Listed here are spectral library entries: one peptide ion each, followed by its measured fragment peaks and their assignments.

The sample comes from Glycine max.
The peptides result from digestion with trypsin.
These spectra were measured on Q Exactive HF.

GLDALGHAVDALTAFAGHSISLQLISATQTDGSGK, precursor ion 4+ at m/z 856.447
[
1. 242.149 6.1 int(LQ)
2. 286.140 4.3 b3
3. 300.154 3.4 int(LDA)
4. 348.186 27.6 y4
5. 357.177 5.5 b4
6. 463.214 14.2 y5
7. 564.262 35.8 y6
8. 664.341 13.4 b7
9. 692.320 16.3 y7
10. 723.385 5.0
11. 735.376 5.7 b8
12. 793.366 38.1 y8
13. 834.440 7.5 b9
14. 859.438 4.9 b18^2
15. 864.408 24.4 y9
16. 903.446 6.9
17. 933.425 19.2 y10-H2O
18. 949.483 6.2 b10
19. 950.485 7.1 y19^2
20. 951.433 100.0 y10
21. 959.498 5.5 b20^2
22. 994.007 18.3 b21-H2O^2
23. 1003.516 17.2
24. 1020.510 17.1 b11
25. 1051.047 11.9 y21-NH3^2
26. 1059.558 14.4 b22^2
27. 1064.511 26.4 y11
28. 1123.569 34.1 b23^2
29. 1180.632 18.7
]
Posterior probability: 0.99

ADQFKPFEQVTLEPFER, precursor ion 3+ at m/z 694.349
[
1. 143.117 7.3
2. 147.112 9.3
3. 159.076 9.8 a2
4. 159.091 22.4
5. 170.059 7.5
6. 171.112 8.8
7. 173.128 7.6 int(VT-CO)
8. 175.119 28.9 y1
9. 183.112 10.4 int(VT-H2O)
10. 183.149 8.0
11. 185.164 7.0
12. 187.071 15.8 b2
13. 187.144 18.7 int(TL-CO)
14. 200.140 12.2 int(QV-CO)
15. 201.123 12.1 int(VT)
16. 211.144 11.6
17. 213.086 8.7
18. 215.138 22.2 int(TL)
19. 217.134 14.6 int(PF-CO)
20. 228.133 6.4 int(QV)
21. 229.118 9.4
22. 239.139 7.8
23. 244.093 9.0 int(DQ)
24. 245.129 16.1 int(PF)
25. 255.149 9.4
26. 260.197 4.2
27. 263.139 6.9
28. 272.176 20.4
29. 274.187 18.2
30. 276.171 7.5 int(FK)
31. 277.119 4.1 int(FE)
32. 285.155 13.6
33. 300.157 8.6
34. 315.130 23.6 b3
35. 326.171 7.2
36. 341.220 7.7
37. 374.171 16.6 int(PFE)
38. 414.211 7.8
39. 434.205 8.7 y3-NH3
40. 462.201 9.9 b4
41. 502.223 13.4
42. 531.258 16.9 y4-NH3
43. 548.282 100.0 y4
44. 601.302 8.0 int(PFEQV)
45. 630.324 8.1
46. 631.337 7.3
47. 659.315 8.3 y5-H2O
48. 677.326 37.4 y5
49. 745.399 7.7
50. 746.400 11.7
51. 760.383 10.6
52. 777.389 6.7
53. 789.444 4.0
54. 790.411 45.8 y6
55. 859.485 12.0
56. 876.469 19.5
57. 881.440 8.3
58. 891.456 69.7 y7
59. 963.454 13.2 b8
60. 989.539 4.3
61. 990.524 18.7 y8
62. 1085.565 11.0
63. 1086.602 18.3
64. 1091.523 11.1 b9
]
Posterior probability: 0.99

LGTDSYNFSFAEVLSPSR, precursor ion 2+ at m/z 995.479
[
1. 159.076 3.4 int(GT)
2. 171.113 12.2 b2
3. 173.128 3.0 int(LS-CO)
4. 175.118 11.4 y1
5. 187.143 6.8
6. 199.070 4.0 int(TD-H2O)
7. 201.123 4.1 int(LS)
8. 203.066 4.2 int(DS)
9. 215.139 3.5
10. 217.082 4.2 int(TD)
11. 223.108 8.0 int(SY-CO)
12. 251.102 4.1 int(SY)
13. 254.150 3.3 b3-H2O
14. 256.092 8.1
15. 272.161 9.4 b3
16. 278.114 4.0 int(YN)
17. 304.115 7.7 int(TDS)
18. 331.138 3.2
19. 341.187 4.0
20. 342.175 13.2 y3-NH3
21. 343.125 7.2
22. 348.118 4.0
23. 359.203 54.6 y3
24. 361.137 7.1 int(GTDS)
25. 365.145 3.8 int(SYN)
26. 369.178 8.2 b4-H2O
27. 387.186 15.7 b4
28. 421.174 2.9
29. 428.217 7.8
30. 429.208 13.9 y4-NH3
31. 438.199 4.1
32. 446.235 69.4 y4
33. 456.209 12.5 b5-H2O
34. 474.221 7.3 b5
35. 496.204 3.5
36. 505.229 3.2
37. 515.284 3.0
38. 524.200 3.0
39. 559.318 43.7 y5
40. 574.253 6.3
41. 591.283 8.0
42. 601.257 3.9
43. 609.294 3.5
44. 619.276 11.1 b6-H2O
45. 658.386 38.7 y6
46. 688.292 2.9
47. 716.290 3.2
48. 734.298 3.9 b7-NH3
49. 787.430 30.5 y7
50. 858.466 54.9 y8
51. 898.397 2.9 b8
52. 967.416 3.3 b9-H2O
53. 1005.534 46.0 y9
54. 1007.553 6.6
55. 1074.561 3.8 y10-H2O
56. 1092.566 100.0 y10
57. 1102.564 3.1
58. 1222.618 3.4 y11-NH3
59. 1239.636 61.6 y11
60. 1336.668 10.3
61. 1353.678 74.5 y12
62. 1516.743 26.9 y13
63. 1603.773 19.6 y14
64. 1719.823 6.1
]
Posterior probability: 0.99

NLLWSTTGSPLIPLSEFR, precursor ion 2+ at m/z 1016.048
[
1. 155.081 8.4
2. 159.091 39.2 immonium W
3. 164.887 6.7
4. 170.059 6.8
5. 173.128 12.1
6. 175.118 54.5 y1
7. 198.123 8.8
8. 200.139 17.2 a2
9. 207.112 7.8
10. 215.139 10.1
11. 225.123 14.8
12. 226.118 68.3
13. 226.154 14.2
14. 227.102 9.4
15. 228.134 17.0 b2
16. 254.150 16.0
17. 290.148 9.8
18. 300.154 9.7
19. 322.186 10.5 y2
20. 328.078 11.2
21. 341.218 60.8 b3
22. 453.198 37.4
23. 479.262 42.0
24. 679.380 18.6
25. 723.333 18.3
26. 748.399 100.0 y6
27. 761.419 30.8
28. 1071.620 39.1 y9
29. 1215.667 41.4 y11
30. 1316.735 13.9 y12
31. 1317.750 15.0
32. 1417.771 16.6 y13
33. 1504.791 47.1 y14
34. 1690.879 35.1 y15
]
Posterior probability: 0.99

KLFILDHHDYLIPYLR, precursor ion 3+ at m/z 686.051
[
1. 147.112 8.0
2. 159.091 11.2
3. 175.119 39.2 y1
4. 185.092 7.7
5. 187.144 9.9
6. 197.165 23.9
7. 199.180 56.4 int(IL-CO)
8. 201.123 9.1
9. 224.175 10.0 b2-H2O
10. 227.175 17.3 int(IL)
11. 233.165 25.3 int(LF-CO)
12. 242.186 11.5 b2
13. 253.093 22.8 int(DH)
14. 261.124 8.1 int(PY)
15. 261.160 25.2 int(LF)
16. 271.175 10.8 y2-NH3
17. 275.125 11.1 int(HH)
18. 288.203 8.1 y2
19. 298.177 8.9
20. 366.178 7.9 int(LDH)
21. 402.246 8.1
22. 489.270 11.1 int(FILD)
23. 531.290 30.2 y4-NH3
24. 548.319 100.0 y4
25. 560.302 14.6 b9^2
26. 595.323 21.8 y9^2
27. 598.331 9.6
28. 602.325 14.2
29. 641.833 11.3 b10^2
30. 645.319 31.6
31. 646.332 9.1
32. 661.404 32.1 y5
33. 663.326 18.2
34. 663.853 20.2 y10^2
35. 664.346 27.5
36. 708.869 8.2
37. 709.371 8.2
38. 715.412 10.3
39. 774.487 23.0 y6
40. 777.909 10.4 y12^2
41. 794.889 29.5
42. 808.384 9.4
43. 809.416 9.2
44. 826.395 12.1
45. 834.452 7.7 y13^2
46. 835.453 7.7
47. 852.401 37.8
48. 867.503 9.8 b7
49. 878.421 8.0
50. 907.984 20.8 y14^2
51. 908.484 29.8 y14^2 13C
52. 911.461 7.8
53. 916.925 60.8
54. 937.552 47.5 y7
55. 939.569 11.6
56. 945.501 8.7
57. 958.010 8.9
58. 958.505 19.1
59. 964.523 8.4 y15^2
60. 965.028 13.2 y15^2 13C
61. 973.468 15.4
62. 1052.577 60.7 y8
63. 1189.634 28.6 y9
64. 1326.682 11.5
]
Posterior probability: 0.99